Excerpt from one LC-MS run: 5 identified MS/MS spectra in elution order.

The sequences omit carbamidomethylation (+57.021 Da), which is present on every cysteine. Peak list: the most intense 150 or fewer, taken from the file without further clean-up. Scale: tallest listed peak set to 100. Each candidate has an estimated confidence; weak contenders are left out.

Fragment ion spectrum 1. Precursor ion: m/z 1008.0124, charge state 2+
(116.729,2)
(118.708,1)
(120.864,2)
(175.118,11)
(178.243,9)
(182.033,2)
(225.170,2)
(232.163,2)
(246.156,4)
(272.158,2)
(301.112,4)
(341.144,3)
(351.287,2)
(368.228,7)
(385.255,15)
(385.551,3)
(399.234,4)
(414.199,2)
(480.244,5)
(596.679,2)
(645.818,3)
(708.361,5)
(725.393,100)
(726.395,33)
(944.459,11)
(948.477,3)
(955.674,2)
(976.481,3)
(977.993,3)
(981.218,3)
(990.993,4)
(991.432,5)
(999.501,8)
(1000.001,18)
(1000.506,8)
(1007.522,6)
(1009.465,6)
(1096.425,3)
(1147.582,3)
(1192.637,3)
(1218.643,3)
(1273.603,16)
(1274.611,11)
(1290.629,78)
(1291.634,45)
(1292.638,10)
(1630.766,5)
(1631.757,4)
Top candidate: RIEYKEENIDPNEPLR
Chance of being right: 90%
Close rivals: none
Modified residues: none
Explained intensity: 79%
Annotation: 175.118 is y1, 341.144 is internal-PNE, 368.228 is y3-NH3, 385.255 is y3, 399.234 is b3, 645.818 is b10^2, 708.361 is y6-NH3, 725.393 is y6, 726.395 is y6 13C, 948.477 is b7, 999.501 is precursor-NH3^2, 1000.001 is precursor-NH3^2 13C, 1000.506 is precursor-NH3^2 13C2, 1273.603 is b10-NH3, 1274.611 is b10-NH3 13C, 1290.629 is b10, 1291.634 is b10 13C, 1292.638 is b10 13C2, 1630.766 is b13, 1631.757 is b13 13C

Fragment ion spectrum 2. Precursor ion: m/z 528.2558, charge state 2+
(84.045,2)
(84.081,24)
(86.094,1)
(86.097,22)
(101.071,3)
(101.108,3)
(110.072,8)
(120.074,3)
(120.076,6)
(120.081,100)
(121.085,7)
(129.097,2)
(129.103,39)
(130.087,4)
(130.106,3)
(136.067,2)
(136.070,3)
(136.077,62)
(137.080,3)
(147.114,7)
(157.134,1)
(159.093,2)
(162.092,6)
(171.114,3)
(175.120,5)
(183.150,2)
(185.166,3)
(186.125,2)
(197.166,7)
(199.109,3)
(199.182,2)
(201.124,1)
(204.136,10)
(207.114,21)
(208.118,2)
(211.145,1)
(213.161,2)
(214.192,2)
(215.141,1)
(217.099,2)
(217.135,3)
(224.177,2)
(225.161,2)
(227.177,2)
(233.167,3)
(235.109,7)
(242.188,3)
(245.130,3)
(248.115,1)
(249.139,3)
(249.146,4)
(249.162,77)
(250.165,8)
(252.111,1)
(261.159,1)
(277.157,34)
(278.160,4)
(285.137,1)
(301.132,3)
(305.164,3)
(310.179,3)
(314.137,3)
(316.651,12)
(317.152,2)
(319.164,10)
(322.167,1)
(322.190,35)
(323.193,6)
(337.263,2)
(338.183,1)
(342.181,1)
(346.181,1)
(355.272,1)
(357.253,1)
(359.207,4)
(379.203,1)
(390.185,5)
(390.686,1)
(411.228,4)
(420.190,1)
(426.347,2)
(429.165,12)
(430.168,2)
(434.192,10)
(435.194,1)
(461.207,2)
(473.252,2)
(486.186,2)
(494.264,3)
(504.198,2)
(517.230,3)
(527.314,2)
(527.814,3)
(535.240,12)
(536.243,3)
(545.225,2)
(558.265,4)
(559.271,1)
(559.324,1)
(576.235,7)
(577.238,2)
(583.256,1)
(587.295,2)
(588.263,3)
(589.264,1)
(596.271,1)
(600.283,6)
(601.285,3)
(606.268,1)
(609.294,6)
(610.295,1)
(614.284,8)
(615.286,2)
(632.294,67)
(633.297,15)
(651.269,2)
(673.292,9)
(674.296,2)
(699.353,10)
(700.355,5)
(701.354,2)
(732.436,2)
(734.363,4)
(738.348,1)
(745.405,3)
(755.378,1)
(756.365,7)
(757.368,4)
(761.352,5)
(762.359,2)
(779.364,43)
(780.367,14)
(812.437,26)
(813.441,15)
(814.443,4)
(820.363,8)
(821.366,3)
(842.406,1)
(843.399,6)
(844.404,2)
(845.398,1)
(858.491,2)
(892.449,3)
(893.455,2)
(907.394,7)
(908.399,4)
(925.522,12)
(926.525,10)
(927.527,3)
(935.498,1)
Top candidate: YLFPTDDGK
Chance of being right: 99%
Close rivals: none
Modified residues: none
Explained intensity: 62%
Species: Prevotella intermedia
Annotation: 84.081 is immonium K-NH3, 86.097 is immonium L/I, 101.108 is immonium K, 120.081 is immonium F, 121.085 is immonium F 13C, 129.103 is y1-H2O, 130.087 is y1-NH3, 130.106 is y1-H2O 13C, 136.077 is immonium Y, 137.080 is immonium Y 13C, 147.114 is y1, 171.114 is internal-PT-CO, 186.125 is y2-H2O, 199.109 is internal-PT, 204.136 is y2, 217.135 is internal-FP-CO, 245.130 is internal-FP, 249.162 is a2, 250.165 is a2 13C, 277.157 is b2, 278.160 is b2 13C, 314.137 is internal-PTD, 316.651 is y6^2, 317.152 is y6^2 13C, 319.164 is y3, 346.181 is internal-FPT, 390.185 is y7^2, 390.686 is y7^2 13C, 429.165 is internal-PTDD, 430.168 is internal-PTDD 13C, 434.192 is y4, 435.194 is y4 13C, 461.207 is internal-FPTD, 486.186 is internal-PTDDG, 517.230 is y5-H2O, 535.240 is y5, 536.243 is y5 13C, 614.284 is y6-H2O, 615.286 is y6-H2O 13C, 632.294 is y6, 633.297 is y6 13C, 761.352 is y7-H2O, 762.359 is y7-H2O 13C, 779.364 is y7, 780.367 is y7 13C, 892.449 is y8, 893.455 is y8 13C
Likely co-fragmented peptide: KLLVYDFR/2 at m/z 527.31, with 175.120 is y1, 242.188 is b2, 322.190 is y2, 355.272 is b3, 600.283 is y4, 699.353 is y5, 732.436 is b6, 812.437 is y6, 925.522 is y7

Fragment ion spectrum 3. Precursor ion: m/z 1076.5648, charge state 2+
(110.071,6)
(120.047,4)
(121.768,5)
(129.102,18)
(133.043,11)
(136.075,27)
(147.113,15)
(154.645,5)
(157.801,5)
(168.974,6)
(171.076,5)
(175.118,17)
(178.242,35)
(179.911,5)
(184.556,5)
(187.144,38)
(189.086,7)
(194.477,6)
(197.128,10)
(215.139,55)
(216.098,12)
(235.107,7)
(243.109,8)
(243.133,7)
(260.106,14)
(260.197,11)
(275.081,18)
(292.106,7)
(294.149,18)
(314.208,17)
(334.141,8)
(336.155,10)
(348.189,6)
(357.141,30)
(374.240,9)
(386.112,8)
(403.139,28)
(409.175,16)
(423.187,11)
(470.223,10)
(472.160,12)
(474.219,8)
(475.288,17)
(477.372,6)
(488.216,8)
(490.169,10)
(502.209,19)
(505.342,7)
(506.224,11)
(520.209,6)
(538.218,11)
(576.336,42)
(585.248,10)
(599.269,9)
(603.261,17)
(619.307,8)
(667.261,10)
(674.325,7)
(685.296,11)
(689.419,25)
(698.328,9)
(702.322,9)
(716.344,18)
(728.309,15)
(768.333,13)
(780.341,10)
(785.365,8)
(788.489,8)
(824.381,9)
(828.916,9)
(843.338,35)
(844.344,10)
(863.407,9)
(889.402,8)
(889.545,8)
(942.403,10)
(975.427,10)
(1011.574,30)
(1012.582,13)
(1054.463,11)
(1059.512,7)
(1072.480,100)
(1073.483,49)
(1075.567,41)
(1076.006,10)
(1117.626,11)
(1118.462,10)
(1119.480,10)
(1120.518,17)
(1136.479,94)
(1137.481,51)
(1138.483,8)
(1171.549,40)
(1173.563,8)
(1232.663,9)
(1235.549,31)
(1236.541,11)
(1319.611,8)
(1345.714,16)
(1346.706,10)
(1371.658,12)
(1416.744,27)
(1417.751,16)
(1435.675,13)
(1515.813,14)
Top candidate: LTSTYAVANNGGNTVITTNLK
Chance of being right: 99%
Close rivals: none
Modified residues: none
Explained intensity: 24%
Annotation: 129.102 is y1-H2O, 136.075 is immonium Y, 147.113 is y1, 187.144 is a2, 197.128 is b2-H2O, 215.139 is b2, 260.197 is y2, 336.155 is internal-TYA, 374.240 is y3, 423.187 is internal-STYA, 475.288 is y4, 576.336 is y5, 619.307 is b6-H2O, 689.419 is y6, 788.489 is y7, 889.545 is y8, 1117.626 is y11, 1345.714 is y13, 1346.706 is y13 13C, 1416.744 is y14, 1417.751 is y14 13C, 1515.813 is y15
Likely co-fragmented peptide: TIVCNQSIVPSGDIEEDM(ox)K/2 at m/z 1076.00, with 294.149 is y2, 314.208 is b3, 409.175 is y3, 538.218 is y4, 667.261 is y5, 716.344 is b6, 780.341 is y6, 1136.479 is y10, 1235.549 is y11, 1371.658 is b13

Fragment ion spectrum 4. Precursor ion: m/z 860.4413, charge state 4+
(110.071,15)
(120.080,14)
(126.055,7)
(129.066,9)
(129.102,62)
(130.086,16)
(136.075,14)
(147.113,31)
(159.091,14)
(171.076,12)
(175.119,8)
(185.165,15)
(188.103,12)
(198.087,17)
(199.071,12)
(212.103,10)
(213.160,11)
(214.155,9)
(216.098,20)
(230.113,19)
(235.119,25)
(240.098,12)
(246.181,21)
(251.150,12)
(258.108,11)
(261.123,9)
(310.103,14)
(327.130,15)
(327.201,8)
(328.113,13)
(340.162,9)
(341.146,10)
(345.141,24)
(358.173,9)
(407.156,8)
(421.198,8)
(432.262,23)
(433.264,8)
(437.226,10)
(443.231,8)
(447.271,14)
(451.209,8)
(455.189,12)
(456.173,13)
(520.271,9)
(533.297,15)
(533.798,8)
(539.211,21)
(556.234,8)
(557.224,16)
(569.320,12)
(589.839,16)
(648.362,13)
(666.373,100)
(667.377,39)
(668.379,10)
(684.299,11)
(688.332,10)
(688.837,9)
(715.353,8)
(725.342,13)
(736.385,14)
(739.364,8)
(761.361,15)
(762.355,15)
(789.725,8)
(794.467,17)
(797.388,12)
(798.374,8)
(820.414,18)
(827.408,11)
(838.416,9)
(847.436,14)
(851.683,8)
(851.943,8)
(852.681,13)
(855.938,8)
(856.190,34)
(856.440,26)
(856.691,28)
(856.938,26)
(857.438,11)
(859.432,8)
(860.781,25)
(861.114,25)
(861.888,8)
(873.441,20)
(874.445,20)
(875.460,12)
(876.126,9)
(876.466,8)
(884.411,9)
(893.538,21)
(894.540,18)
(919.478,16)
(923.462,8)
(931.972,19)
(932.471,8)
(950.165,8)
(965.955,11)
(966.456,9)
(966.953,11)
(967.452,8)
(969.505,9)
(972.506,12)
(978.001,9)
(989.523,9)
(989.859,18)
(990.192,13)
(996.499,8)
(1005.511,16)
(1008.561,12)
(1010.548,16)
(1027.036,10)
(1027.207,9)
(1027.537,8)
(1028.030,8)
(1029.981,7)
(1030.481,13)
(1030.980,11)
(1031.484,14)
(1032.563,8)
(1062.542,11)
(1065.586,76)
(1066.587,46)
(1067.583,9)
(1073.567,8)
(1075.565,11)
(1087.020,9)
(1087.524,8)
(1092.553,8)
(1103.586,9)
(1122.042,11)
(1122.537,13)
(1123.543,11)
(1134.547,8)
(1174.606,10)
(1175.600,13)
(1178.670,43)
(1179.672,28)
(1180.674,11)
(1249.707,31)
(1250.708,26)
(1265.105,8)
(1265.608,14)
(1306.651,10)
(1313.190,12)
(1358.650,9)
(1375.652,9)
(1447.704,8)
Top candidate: QSEQTQLSFENKHIYDQLALGDVKPHWVK
Chance of being right: 99%
Close rivals: none
Modified residues: none
Explained intensity: 63%
Annotation: 110.071 is immonium H, 120.080 is immonium F, 129.102 is y1-H2O, 130.086 is y1-NH3, 136.075 is immonium Y, 147.113 is y1, 159.091 is immonium W, 188.103 is a2, 198.087 is b2-H2O, 199.071 is b2-NH3, 212.103 is internal-QT-H2O, 216.098 is b2, 230.113 is internal-QT, 235.119 is internal-PH, 240.098 is internal-EQ-H2O, 246.181 is y2, 251.150 is internal-HI, 258.108 is internal-EQ, 327.130 is b3-H2O, 328.113 is b3-NH3, 340.162 is internal-QTQ-H2O, 345.141 is b3, 358.173 is internal-QTQ, 407.156 is internal-YDQ, 421.198 is internal-PHW, 432.262 is y3, 433.264 is y3 13C, 447.271 is y7^2, 455.189 is b4-H2O, 456.173 is b4-NH3, 533.297 is y9^2, 533.798 is y9^2 13C, 556.234 is b5-H2O, 557.224 is b5-NH3, 569.320 is y4, 589.839 is y10^2, 666.373 is y5, 667.377 is y5 13C, 668.379 is y5 13C2, 684.299 is b6-H2O, 794.467 is y6, 855.938 is precursor-H2O^4, 856.190 is precursor-NH3^4, 856.440 is precursor-NH3^4 13C, 856.691 is precursor-NH3^4 13C2, 856.938 is precursor-NH3^4 13C3, 875.460 is y22^3, 884.411 is b8-H2O, 893.538 is y7, 894.540 is y7 13C, 965.955 is b16-H2O^2, 966.456 is b16-H2O^2 13C, 966.953 is b16-H2O^2 13C2, 967.452 is b16-H2O^2 13C3, 989.523 is y25^3, 989.859 is y25^3 13C, 990.192 is y25^3 13C2, 1008.561 is y8, 1029.981 is b17-H2O^2, 1030.481 is b17-NH3^2, 1030.980 is b17-NH3^2 13C, 1031.484 is b17-NH3^2 13C2, 1065.586 is y9, 1066.587 is y9 13C, 1067.583 is y9 13C2, 1087.020 is b18-NH3^2, 1087.524 is b18-NH3^2 13C, 1122.042 is b19-H2O^2, 1122.537 is b19-H2O^2 13C, 1178.670 is y10, 1179.672 is y10 13C, 1180.674 is y10 13C2, 1249.707 is y11, 1250.708 is y11 13C, 1265.105 is b22-NH3^2, 1265.608 is b22-NH3^2 13C
Likely co-fragmented peptide: VLNDKFGITDGLMTTVHSTTATQK/3 at m/z 860.11, with 213.160 is b2, 327.201 is b3, 736.385 is y7, 873.441 is y8, 972.506 is y9, 1174.606 is y11

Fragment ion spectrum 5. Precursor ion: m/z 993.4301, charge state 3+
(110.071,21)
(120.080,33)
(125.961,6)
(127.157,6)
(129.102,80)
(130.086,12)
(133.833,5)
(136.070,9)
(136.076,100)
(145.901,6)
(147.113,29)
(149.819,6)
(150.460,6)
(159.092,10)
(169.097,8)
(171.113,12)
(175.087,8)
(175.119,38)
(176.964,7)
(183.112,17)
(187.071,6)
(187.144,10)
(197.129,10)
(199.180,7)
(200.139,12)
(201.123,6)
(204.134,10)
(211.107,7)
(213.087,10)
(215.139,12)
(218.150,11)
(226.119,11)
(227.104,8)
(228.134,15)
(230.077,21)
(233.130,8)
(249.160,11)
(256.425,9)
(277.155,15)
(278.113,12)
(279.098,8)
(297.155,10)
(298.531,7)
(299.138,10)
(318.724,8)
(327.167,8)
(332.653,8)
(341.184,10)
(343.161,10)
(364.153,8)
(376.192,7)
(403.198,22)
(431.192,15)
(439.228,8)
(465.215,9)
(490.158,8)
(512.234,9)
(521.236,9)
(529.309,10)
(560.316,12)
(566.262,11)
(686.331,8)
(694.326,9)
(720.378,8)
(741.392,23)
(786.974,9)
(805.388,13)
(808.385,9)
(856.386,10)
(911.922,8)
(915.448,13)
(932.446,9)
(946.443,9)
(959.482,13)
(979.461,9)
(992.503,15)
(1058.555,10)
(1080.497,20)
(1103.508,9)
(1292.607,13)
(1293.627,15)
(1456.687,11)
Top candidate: INDGGYYDGLYDEFFETSSPDKGM(ox)NK
Chance of being right: 90%
Close rivals: none
Modified residues: oxidation on M24
Explained intensity: 45%
Species: Prevotella intermedia
Annotation: 120.080 is immonium F, 129.102 is y1-H2O, 130.086 is y1-NH3, 136.076 is immonium Y, 147.113 is y1, 200.139 is a2, 211.107 is b2-NH3, 228.134 is b2, 230.077 is internal-DGG, 278.113 is internal-GGY, 297.155 is y5^2, 341.184 is internal-PDK, 343.161 is b3, 403.198 is y7^2, 465.215 is y4, 529.309 is y5-CH4SO, 741.392 is y7-CH4SO, 805.388 is y7, 915.448 is y9-CH4SO, 979.461 is y9, 1080.497 is y10, 1292.607 is y12-CH4SO

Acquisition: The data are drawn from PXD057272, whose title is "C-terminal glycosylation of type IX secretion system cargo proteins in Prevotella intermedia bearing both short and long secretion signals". Organism(s): Prevotella intermedia ATCC 25611 = DSM 20706. The study characterises C-terminal glycosylation and signal cleavage of type IX secretion system cargo proteins in Prevotella intermedia, which carry short or long C-terminal signal domains. Membrane and outer membrane vesicle fractions were partially deglycosylated, separated by SDS-PAGE into gel segments and analysed by LC-MS/MS; culture fluid proteins below 10 kDa were analysed to locate cleavage sites. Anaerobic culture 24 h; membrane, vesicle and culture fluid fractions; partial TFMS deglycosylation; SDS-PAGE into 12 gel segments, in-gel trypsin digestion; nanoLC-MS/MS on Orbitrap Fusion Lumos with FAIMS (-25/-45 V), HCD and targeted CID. Sample details: strain: ATCC 25611; medium: brain-heart infusion and tryptic soy broth with hemin, vitamin K and cysteine; time: 24 h growth. enzyme=trypsin. The data come from Orbitrap Fusion Lumos.